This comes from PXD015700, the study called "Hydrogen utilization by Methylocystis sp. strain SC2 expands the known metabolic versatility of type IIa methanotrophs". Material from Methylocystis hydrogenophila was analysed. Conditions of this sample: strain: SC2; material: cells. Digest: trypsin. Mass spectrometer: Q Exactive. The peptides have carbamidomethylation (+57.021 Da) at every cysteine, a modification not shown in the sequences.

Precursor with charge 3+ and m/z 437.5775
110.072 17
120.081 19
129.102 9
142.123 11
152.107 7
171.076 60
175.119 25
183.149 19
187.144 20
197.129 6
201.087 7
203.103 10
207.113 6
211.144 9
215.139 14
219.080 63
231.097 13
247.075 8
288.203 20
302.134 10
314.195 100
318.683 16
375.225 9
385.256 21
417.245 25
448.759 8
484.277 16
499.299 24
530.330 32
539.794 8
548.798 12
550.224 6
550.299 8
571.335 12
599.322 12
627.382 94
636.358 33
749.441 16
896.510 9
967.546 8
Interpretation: LTEAFLHNPIR
Posterior probability: 0.99
Mods: none
Elemental formula: C60H95N17O16
Calculated monoisotopic mass: 1309.7143 Da
Mass error: -2.7 ppm
Share of listed intensity explained: 39%
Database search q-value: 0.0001
Observed mass: 1309.711 Da
Stretches of unproven order: none
Ions assigned:
110.072 17 imm H
120.081 19 imm F
129.102 9 unassigned
142.123 11 unassigned
152.107 7 unassigned
171.076 60 unassigned
175.119 25 y1
183.149 19 unassigned
187.144 20 a2
197.129 6 b2-18
201.087 7 unassigned
203.103 10 unassigned
207.113 6 unassigned
211.144 9 unassigned
215.139 14 b2
219.080 63 unassigned
231.097 13 unassigned
247.075 8 unassigned
288.203 20 y2
302.134 10 int TEA
314.195 100 unassigned
318.683 16 y5^2
375.225 9 y6^2
385.256 21 y3
417.245 25 unassigned
448.759 8 y7^2
484.277 16 y8^2
499.299 24 y4
530.330 32 unassigned
539.794 8 y9-18^2
548.798 12 y9^2
550.224 6 unassigned
550.299 8 unassigned
571.335 12 unassigned
599.322 12 y10^2
627.382 94 unassigned
636.358 33 y5
749.441 16 y6
896.510 9 y7
967.546 8 y8